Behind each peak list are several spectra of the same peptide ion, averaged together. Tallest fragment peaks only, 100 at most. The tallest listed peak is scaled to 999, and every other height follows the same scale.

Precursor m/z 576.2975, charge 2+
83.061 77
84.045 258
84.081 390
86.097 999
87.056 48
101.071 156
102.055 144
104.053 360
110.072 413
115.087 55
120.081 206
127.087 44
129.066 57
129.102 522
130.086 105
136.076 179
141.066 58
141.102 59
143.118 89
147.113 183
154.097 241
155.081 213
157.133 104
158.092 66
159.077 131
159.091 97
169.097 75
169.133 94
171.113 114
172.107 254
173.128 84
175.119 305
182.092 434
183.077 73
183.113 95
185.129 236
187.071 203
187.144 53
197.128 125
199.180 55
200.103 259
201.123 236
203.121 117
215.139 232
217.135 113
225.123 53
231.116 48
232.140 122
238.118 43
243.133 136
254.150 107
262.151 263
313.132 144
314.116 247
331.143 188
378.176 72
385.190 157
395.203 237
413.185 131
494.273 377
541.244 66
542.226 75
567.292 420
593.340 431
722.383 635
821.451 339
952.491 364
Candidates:
#1 QAMVEVVYGR	confident
From protein: Bacterial microcompartment shell protein EutL (eutL, P76541)
Protein positions: 58-67
Residues the ladder does not order: Q1-A2
Ions assigned: y6+ = 722.383 | b2-H2O+ = 182.092 | y5+ = 593.340 | parent-H2O++ = 567.292 | y4+ = 494.273 | y8+ = 952.491 | imm(M) = 104.053 | y7+ = 821.451 | y1+ = 175.119 | b2+ = 200.103 | imm(E-H2O) = 84.045 | a2+ = 172.107 | b3-NH3+ = 314.116 | y3+ = 395.203 | b3+ = 331.143 | imm(Y) = 136.076 | a1+ = 101.071 | b3-H2O+ = 313.132 | imm(E) = 102.055 | b4-NH3+ = 413.185 | y2+ = 232.140 | int. MV-CO = 203.121 | b5-NH3+ = 542.226 | b2-NH3+ = 183.077 | y3-NH3+ = 378.176 | b5-H2O+ = 541.244 | y1-NH3+ = 158.092 | int. MV = 231.116

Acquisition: Sample species: Escherichia coli. MS/MS fragmentation: HCD.